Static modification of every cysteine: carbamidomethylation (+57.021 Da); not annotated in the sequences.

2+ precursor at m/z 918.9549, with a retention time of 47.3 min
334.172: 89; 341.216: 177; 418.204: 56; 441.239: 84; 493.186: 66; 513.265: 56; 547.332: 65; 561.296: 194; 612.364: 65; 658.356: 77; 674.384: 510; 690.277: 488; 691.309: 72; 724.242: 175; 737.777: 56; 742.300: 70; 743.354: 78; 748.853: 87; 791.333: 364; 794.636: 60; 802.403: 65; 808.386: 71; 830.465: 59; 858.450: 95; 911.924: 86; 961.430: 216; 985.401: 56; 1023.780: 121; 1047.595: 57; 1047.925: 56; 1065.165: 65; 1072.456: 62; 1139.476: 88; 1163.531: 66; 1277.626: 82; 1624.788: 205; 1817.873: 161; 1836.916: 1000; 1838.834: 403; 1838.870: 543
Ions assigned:
- 690.28: y5
- 791.33: y6
- 961.43: y8
- 1163.53: y10
- 748.85: y13^2
- 341.22: b3
- 561.30: b5
- 674.38: b6
- 1836.92: parent
- 334.17: int YGI
Proposed sequence: LVQYGITTGLTPECER
Estimated probability: 0.90
Monoisotopic mass: 1835.9087 Da | Error: -7.3 ppm | Intensity explained: 49% | Bond coverage: 6 of 15

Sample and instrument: The proteins underwent trypsin digestion.